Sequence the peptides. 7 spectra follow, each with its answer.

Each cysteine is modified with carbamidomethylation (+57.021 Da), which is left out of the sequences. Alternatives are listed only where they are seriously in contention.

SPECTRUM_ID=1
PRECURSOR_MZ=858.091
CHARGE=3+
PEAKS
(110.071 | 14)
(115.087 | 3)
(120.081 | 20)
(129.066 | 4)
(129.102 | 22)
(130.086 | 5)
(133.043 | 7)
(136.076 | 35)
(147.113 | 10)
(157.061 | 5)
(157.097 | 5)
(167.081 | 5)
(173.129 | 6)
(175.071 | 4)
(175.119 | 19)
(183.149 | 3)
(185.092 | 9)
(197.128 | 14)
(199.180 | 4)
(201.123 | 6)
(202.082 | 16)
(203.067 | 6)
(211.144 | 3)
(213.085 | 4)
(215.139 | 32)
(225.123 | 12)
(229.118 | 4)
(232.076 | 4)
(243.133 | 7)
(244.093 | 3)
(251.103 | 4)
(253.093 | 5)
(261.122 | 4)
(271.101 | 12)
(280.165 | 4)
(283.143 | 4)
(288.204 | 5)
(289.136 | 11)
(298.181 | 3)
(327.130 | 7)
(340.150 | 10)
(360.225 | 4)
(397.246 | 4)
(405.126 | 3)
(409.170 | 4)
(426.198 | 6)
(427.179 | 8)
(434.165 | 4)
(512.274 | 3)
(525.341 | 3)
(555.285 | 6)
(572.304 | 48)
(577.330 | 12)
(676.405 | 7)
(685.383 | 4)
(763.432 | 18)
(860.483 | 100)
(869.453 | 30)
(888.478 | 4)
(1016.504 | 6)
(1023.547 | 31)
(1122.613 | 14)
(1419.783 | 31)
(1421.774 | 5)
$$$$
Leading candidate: ELDSSDFACKPSIVYPSVSTTLR
Certainty: highly likely, 90%
Mods: only the fixed ones; Elemental formula: C112H178N28O39S; Share of listed intensity explained: 63%; Backbone bonds with an ion: 10 of 22; Source protein: SFRICE_010310 (LOC118271470, A0A2H1VIS2); Protein's organism: Spodoptera frugiperda
Annotated peaks: [(120.081, "imm(F)"), (133.043, "imm(C(cam))"), (136.076, "imm(Y)"), (157.061, "SS-H2O internal"), (157.097, "PS-CO internal"), (167.081, "PS-H2O internal"), (173.129, "SI-CO internal"), (175.071, "SS internal"), (175.119, "y1"), (185.092, "PS internal"), (201.123, "SI internal"), (203.067, "DS internal"), (215.139, "a2"), (225.123, "b2-H2O"), (229.118, "LD internal"), (232.076, "AC internal"), (243.133, "b2"), (261.122, "YP internal"), (280.165, "y5-H2O++"), (288.204, "y2"), (289.136, "CK internal"), (340.150, "b3-H2O"), (397.246, "PSIV internal"), (405.126, "DSSD internal"), (427.179, "b4-H2O"), (512.274, "y9++"), (577.330, "y5"), (676.405, "y6"), (763.432, "y7"), (860.483, "y8"), (1023.547, "y9"), (1122.613, "y10"), (1419.783, "y13")]

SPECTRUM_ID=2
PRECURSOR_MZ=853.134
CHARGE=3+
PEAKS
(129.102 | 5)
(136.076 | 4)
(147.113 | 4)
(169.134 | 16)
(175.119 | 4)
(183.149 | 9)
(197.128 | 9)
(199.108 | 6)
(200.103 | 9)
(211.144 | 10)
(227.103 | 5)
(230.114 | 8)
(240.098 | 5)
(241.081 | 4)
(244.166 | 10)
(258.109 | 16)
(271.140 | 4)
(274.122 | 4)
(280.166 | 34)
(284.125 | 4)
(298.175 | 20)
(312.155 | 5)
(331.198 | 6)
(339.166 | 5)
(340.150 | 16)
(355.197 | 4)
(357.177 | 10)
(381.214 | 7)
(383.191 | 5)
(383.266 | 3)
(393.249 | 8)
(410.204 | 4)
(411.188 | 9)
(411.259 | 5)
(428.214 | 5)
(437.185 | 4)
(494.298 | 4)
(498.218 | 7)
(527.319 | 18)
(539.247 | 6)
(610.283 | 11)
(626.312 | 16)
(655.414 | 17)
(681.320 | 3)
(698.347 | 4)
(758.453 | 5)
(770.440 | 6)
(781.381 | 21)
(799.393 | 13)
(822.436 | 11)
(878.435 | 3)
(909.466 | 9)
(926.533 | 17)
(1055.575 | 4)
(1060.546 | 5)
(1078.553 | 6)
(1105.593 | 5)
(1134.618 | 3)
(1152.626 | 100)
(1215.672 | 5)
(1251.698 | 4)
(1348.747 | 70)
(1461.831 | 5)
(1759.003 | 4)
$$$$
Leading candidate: QEVAQAATPLSIPVPEGVDKPVSPK
Certainty: almost certain, 99%
Mods: none; Elemental formula: C114H189N29O37; Share of listed intensity explained: 89%; Backbone bonds with an ion: 17 of 24
Annotated peaks: [(129.102, "y1-H2O"), (147.113, "y1"), (169.134, "PV-CO internal"), (183.149, "PL-CO internal"), (197.128, "PV internal"), (199.108, "TP internal"), (200.103, "AQ internal"), (211.144, "PL internal"), (227.103, "PE internal"), (230.114, "a2"), (240.098, "b2-H2O"), (241.081, "b2-NH3"), (244.166, "y2"), (258.109, "b2"), (271.140, "AQA internal"), (280.166, "PLS-H2O internal"), (284.125, "PEG internal"), (298.175, "PLS internal"), (331.198, "y3"), (339.166, "b3-H2O"), (340.150, "b3-NH3"), (357.177, "b3"), (381.214, "PVSP internal"), (383.191, "VPEG internal"), (410.204, "b4-H2O"), (411.188, "b4-NH3"), (411.259, "PLSI internal"), (428.214, "b4"), (498.218, "PEGVD internal"), (527.319, "y5"), (539.247, "b5-NH3"), (610.283, "b6-NH3"), (626.312, "PEGVDK internal"), (655.414, "y6"), (681.320, "b7-NH3"), (698.347, "b7"), (770.440, "y7"), (781.381, "b8-H2O"), (799.393, "b8"), (878.435, "b9-H2O"), (926.533, "y9"), (1055.575, "y10"), (1078.553, "b11-H2O"), (1105.593, "b22-NH3++"), (1134.618, "y11-H2O"), (1152.626, "y11"), (1251.698, "y12"), (1348.747, "y13"), (1461.831, "y14"), (1759.003, "y17")]

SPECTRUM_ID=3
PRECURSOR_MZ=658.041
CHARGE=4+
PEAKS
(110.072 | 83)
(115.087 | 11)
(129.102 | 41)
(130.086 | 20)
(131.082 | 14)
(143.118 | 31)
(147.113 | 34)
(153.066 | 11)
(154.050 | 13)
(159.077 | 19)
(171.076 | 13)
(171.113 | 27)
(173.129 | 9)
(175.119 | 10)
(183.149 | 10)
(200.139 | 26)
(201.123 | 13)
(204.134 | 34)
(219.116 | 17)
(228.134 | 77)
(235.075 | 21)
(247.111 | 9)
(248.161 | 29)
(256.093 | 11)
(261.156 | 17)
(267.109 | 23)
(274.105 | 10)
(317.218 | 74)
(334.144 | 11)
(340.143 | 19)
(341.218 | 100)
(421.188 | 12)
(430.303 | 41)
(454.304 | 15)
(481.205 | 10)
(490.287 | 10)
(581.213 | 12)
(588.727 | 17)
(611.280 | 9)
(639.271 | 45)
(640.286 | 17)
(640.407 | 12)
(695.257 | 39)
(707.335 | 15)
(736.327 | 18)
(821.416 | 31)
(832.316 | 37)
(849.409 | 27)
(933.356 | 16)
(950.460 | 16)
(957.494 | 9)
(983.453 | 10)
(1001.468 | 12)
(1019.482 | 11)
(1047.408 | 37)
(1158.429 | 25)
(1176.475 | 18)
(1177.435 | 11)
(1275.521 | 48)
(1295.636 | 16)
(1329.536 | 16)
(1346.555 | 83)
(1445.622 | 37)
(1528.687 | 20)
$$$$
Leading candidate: GTDVHEPITSM(+15.99)VAVENTHNCCGGK
Certainty: almost certain, 99%
Mods: oxidation on M11; Elemental formula: C105H169N33O40S3; Share of listed intensity explained: 61%; Backbone bonds with an ion: 19 of 23
Annotated peaks: [(110.072, "imm(H)"), (129.102, "y1-H2O"), (130.086, "y1-NH3"), (131.082, "y3++"), (143.118, "VA-CO internal"), (147.113, "y1"), (159.077, "b2"), (171.113, "VA internal"), (204.134, "y2"), (219.116, "M(+15.99)V-CO internal"), (235.075, "SM(+15.99) internal"), (247.111, "M(+15.99)V internal"), (256.093, "b3-H2O"), (261.156, "y3"), (267.109, "HE internal"), (274.105, "b3"), (334.144, "SM(+15.99)V internal"), (421.188, "y4"), (481.205, "DVHE internal"), (581.213, "y5"), (588.727, "y10++"), (611.280, "a6"), (639.271, "b6"), (695.257, "y6"), (736.327, "b7"), (821.416, "a8"), (832.316, "y7"), (849.409, "b8"), (933.356, "y8"), (950.460, "b9"), (1019.482, "b10-H2O"), (1047.408, "y9"), (1158.429, "y10-H2O"), (1275.521, "y11"), (1329.536, "y12-NH3"), (1346.555, "y12"), (1445.622, "y13")]

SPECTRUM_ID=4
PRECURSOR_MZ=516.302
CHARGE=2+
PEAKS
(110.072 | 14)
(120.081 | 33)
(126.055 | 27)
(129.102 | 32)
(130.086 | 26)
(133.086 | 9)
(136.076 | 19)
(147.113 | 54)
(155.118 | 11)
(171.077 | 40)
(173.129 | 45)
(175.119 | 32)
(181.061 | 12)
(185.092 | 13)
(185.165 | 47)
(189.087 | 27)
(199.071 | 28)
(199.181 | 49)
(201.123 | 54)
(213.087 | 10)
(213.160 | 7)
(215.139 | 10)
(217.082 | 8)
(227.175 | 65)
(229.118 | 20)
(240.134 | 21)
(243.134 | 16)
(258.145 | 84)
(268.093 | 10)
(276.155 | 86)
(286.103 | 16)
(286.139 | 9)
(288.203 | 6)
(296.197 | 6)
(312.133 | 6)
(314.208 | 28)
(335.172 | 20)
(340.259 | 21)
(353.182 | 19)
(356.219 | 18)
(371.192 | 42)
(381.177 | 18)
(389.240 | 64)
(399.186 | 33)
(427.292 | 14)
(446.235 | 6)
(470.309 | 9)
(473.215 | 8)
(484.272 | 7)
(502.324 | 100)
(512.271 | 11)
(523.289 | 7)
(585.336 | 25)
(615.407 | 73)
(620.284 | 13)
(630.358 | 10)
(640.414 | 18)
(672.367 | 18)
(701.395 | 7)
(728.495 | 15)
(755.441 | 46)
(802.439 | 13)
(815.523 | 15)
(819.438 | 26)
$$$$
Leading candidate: ESSLILIEK
Certainty: highly likely, 90%
Alternative assignments: ESSILLIEK - less likely, 10%
The sequence fits with Ile and with Leu.
Mods: none; Elemental formula: C46H82N10O16; Share of listed intensity explained: 46%; Backbone bonds with an ion: 7 of 8
Annotated peaks (first sequence): [(129.102, "y1-H2O"), (130.086, "y1-NH3"), (147.113, "y1"), (189.087, "a2"), (199.071, "b2-H2O"), (217.082, "b2"), (258.145, "y2-H2O"), (276.155, "y2"), (286.103, "b3-H2O"), (296.197, "SLI-H2O internal"), (314.208, "SLI internal"), (340.259, "LIL internal"), (356.219, "LIE internal"), (389.240, "y3"), (399.186, "b4-H2O"), (427.292, "SLIL internal"), (502.324, "y4"), (512.271, "b5-H2O"), (615.407, "y5"), (728.495, "y6"), (815.523, "y7")]

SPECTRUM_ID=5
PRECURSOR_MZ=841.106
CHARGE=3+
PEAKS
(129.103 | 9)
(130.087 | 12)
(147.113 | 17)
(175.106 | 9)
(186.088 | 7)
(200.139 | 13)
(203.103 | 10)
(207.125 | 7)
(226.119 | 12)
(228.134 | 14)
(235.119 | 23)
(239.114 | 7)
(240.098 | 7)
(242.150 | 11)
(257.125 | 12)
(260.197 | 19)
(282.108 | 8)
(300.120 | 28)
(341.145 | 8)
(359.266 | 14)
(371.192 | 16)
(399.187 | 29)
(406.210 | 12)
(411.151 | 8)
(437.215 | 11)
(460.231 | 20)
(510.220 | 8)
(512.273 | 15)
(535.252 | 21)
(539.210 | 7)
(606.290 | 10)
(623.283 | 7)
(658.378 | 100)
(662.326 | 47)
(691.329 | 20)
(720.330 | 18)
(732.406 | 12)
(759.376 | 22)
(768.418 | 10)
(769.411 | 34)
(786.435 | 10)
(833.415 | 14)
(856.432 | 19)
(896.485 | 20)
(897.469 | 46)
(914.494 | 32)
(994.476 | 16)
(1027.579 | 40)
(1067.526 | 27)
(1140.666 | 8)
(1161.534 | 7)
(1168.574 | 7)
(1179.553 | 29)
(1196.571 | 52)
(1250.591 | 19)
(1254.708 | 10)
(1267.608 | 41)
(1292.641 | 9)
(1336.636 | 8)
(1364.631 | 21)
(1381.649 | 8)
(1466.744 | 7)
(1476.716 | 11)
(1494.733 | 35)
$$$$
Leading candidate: TTPHPQPPPNEANLIQQPSDVLK
Certainty: almost certain, 99%
Mods: none; Elemental formula: C111H177N31O36; Share of listed intensity explained: 89%; Backbone bonds with an ion: 16 of 22; Source protein: RNA transcription, translation and transport factor protein (LOC118263696, A0A2H1WSE1); Protein's organism: Spodoptera frugiperda
Annotated peaks: [(129.103, "y1-H2O"), (130.087, "y1-NH3"), (147.113, "y1"), (175.106, "a2"), (186.088, "AN internal"), (200.139, "NL-CO internal"), (203.103, "b2"), (207.125, "PH-CO internal"), (226.119, "PQ internal"), (228.134, "NL internal"), (235.119, "PH internal"), (242.150, "IQ internal"), (257.125, "QQ internal"), (260.197, "y2"), (282.108, "PSD-H2O internal"), (300.120, "PSD internal"), (341.145, "PNE internal"), (359.266, "y3"), (371.192, "b7-H2O++"), (399.187, "PSDV internal"), (406.210, "PPPN internal"), (437.215, "b4"), (460.231, "PHPQ internal"), (512.273, "PSDVL internal"), (535.252, "PPPNE internal"), (606.290, "PPPNEA internal"), (623.283, "PPNEAN internal"), (658.378, "y6"), (662.326, "b6"), (691.329, "b13++"), (759.376, "b7"), (768.418, "y7-H2O"), (769.411, "y7-NH3"), (786.435, "y7"), (856.432, "b8"), (896.485, "y8-H2O"), (897.469, "y8-NH3"), (914.494, "y8"), (1027.579, "y9"), (1067.526, "b10"), (1140.666, "y10"), (1168.574, "a11"), (1179.553, "b11-NH3"), (1196.571, "b11"), (1250.591, "b12-NH3"), (1254.708, "y11"), (1267.608, "b12"), (1364.631, "b13-NH3"), (1381.649, "b13"), (1466.744, "a14"), (1476.716, "b14-H2O"), (1494.733, "b14")]

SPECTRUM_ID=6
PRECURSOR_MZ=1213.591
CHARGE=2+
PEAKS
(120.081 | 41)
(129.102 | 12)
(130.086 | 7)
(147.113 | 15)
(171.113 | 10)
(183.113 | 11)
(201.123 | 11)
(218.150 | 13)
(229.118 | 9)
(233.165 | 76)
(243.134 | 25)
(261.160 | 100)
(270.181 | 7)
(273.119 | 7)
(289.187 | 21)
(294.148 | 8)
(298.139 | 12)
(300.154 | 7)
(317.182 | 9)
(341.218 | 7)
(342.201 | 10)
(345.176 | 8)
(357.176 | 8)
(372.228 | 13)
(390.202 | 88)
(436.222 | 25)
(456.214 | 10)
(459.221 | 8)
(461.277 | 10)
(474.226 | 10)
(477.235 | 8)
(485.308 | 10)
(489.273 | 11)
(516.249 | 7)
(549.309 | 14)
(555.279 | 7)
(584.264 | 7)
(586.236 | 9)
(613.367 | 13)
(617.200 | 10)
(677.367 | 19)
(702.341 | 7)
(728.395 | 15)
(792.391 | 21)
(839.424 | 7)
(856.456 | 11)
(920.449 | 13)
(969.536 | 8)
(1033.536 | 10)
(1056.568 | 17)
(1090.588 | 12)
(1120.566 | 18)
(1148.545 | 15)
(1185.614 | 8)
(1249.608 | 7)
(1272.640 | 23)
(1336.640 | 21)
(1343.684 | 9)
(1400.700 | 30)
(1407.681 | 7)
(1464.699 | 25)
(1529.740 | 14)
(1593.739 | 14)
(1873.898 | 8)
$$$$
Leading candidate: FLEVSSGLEGASESLQDQLM(+15.99)AAK
Certainty: almost certain, 99%
Mods: oxidation on M20; Elemental formula: C103H168N26O39S; Share of listed intensity explained: 82%; Backbone bonds with an ion: 18 of 22
Annotated peaks: [(120.081, "imm(F)"), (129.102, "y1-H2O"), (130.086, "y1-NH3"), (147.113, "y1"), (171.113, "GL internal"), (201.123, "y2-NH3"), (218.150, "y2"), (229.118, "EV internal"), (233.165, "a2"), (243.134, "LE internal"), (261.160, "b2"), (289.187, "y3"), (300.154, "GLE internal"), (342.201, "LEV internal"), (345.176, "SSGL internal"), (357.176, "LQD internal"), (390.202, "b3"), (436.222, "y4"), (461.277, "a4"), (485.308, "y5-CH4SO"), (489.273, "b4"), (549.309, "y5"), (613.367, "y6-CH4SO"), (677.367, "y6"), (702.341, "b7-H2O"), (728.395, "y7-CH4SO"), (792.391, "y7"), (856.456, "y8-CH4SO"), (920.449, "y8"), (969.536, "y9-CH4SO"), (1033.536, "y9"), (1056.568, "y10-CH4SO"), (1120.566, "y10"), (1185.614, "y11-CH4SO"), (1249.608, "y11"), (1272.640, "y12-CH4SO"), (1336.640, "y12"), (1343.684, "y13-CH4SO"), (1400.700, "y14-CH4SO"), (1407.681, "y13"), (1464.699, "y14"), (1529.740, "y15-CH4SO"), (1593.739, "y15")]

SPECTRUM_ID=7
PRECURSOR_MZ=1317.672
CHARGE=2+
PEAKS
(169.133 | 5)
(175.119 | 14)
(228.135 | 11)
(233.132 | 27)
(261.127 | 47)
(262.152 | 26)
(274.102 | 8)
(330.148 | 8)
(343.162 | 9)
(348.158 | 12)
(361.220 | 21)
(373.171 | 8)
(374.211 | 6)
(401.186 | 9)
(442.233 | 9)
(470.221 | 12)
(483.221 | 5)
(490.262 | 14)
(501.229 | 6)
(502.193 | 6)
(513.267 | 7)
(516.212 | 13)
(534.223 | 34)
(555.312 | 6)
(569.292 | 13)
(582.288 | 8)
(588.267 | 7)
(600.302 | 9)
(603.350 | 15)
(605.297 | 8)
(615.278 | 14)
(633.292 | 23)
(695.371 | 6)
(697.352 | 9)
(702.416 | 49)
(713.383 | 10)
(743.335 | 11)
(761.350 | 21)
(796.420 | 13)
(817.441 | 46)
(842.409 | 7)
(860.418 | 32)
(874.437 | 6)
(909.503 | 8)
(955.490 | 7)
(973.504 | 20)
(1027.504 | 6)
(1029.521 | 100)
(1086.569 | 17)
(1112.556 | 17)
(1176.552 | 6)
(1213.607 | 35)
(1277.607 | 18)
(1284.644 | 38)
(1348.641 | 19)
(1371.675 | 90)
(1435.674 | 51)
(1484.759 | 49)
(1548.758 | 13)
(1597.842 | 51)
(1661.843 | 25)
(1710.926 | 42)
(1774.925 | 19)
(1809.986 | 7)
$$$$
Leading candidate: M(+15.99)LSADVQVILLSATM(+15.99)PDDVLEVSR
Certainty: almost certain, 99%
Mods: oxidation on M1 and oxidation on M15; Elemental formula: C112H192N28O40S2; Share of listed intensity explained: 91%; Backbone bonds with an ion: 20 of 23
Annotated peaks: [(175.119, "y1"), (228.135, "VQ internal"), (233.132, "a2"), (261.127, "b2"), (262.152, "y2"), (274.102, "SAD internal"), (330.148, "b3-H2O"), (343.162, "DVQ internal"), (348.158, "b3"), (361.220, "y3"), (373.171, "SADV internal"), (401.186, "b4-H2O"), (442.233, "DVQV internal"), (470.221, "b5-CH4SO"), (490.262, "y4"), (516.212, "b5-H2O"), (534.223, "b5"), (569.292, "b6-CH4SO"), (603.350, "y5"), (605.297, "a6"), (615.278, "b6-H2O"), (633.292, "b6"), (697.352, "b7-CH4SO"), (702.416, "y6"), (743.335, "b7-H2O"), (761.350, "b7"), (796.420, "b8-CH4SO"), (817.441, "y7"), (842.409, "b8-H2O"), (860.418, "b8"), (909.503, "b9-CH4SO"), (955.490, "b9-H2O"), (973.504, "b9"), (1029.521, "y9"), (1112.556, "y10-CH4SO"), (1176.552, "y10"), (1213.607, "y11-CH4SO"), (1277.607, "y11"), (1284.644, "y12-CH4SO"), (1348.641, "y12"), (1371.675, "y13-CH4SO"), (1435.674, "y13"), (1484.759, "y14-CH4SO"), (1548.758, "y14"), (1597.842, "y15-CH4SO"), (1661.843, "y15"), (1710.926, "y16-CH4SO"), (1774.925, "y16"), (1809.986, "y17-CH4SO")]

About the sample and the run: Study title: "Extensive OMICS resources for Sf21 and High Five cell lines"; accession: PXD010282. The study covers Spodoptera frugiperda and Trichoplusia ni. The protease here was trypsin. Fragments with a clear isotope pattern were recalculated as singly charged ions.